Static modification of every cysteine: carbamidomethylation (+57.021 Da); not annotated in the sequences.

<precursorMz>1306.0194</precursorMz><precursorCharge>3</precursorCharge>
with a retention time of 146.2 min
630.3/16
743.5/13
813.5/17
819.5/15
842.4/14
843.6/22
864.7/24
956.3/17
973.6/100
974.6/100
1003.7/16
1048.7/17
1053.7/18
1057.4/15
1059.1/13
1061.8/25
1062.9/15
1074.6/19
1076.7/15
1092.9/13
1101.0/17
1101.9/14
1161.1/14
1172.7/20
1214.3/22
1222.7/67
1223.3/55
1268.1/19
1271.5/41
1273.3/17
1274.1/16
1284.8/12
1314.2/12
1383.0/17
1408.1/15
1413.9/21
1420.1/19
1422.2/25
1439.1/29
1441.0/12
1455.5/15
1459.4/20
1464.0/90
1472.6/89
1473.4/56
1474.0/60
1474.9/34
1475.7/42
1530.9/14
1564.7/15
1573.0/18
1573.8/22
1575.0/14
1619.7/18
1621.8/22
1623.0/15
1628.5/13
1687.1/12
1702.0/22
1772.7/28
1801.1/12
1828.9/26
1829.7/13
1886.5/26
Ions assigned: 973.6 is y9 | 1074.6 is y10 | 1474.0 is y14 | 1573.0 is y15 | 843.6 is y16++ | 1274.1 is y24++ | 819.5 is b8 | 1061.8 is b10 | 1702.0 is b16 | 1172.7 is b22++ | 1222.7 is b23++ | 1422.2 is b27++ | 1472.6 is b28++ | 1564.7 is b30++ | 1621.8 is b31++ | 1284.8 is y12-H2O | 1062.9 is b10 isotope | 1474.9 is y14 isotope | 1573.8 is y15 isotope
Leading candidate: VLSHILGVELPN(+0.98)PSMIDESVVIVGNDLTPSDTAQLNK (moderate)
Neutral mass: 3915.036 Da

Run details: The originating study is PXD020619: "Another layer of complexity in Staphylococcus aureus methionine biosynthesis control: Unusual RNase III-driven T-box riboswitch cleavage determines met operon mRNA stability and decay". This sample is of Staphylococcus aureus subsp. aureus str. Newman origin. Sample conditions: strain: Newman; material: cells; medium: chemically defined medium without methionine; treatment: methionine addition after methionine deprivation; dose: 10 mM methionine; time: 240 min after methionine addition; method: Orbitrap Elite, label-free. Proteolysis: trypsin. Fragmentation by CID. Fragment masses are of low resolution, good to about 0.5 m/z.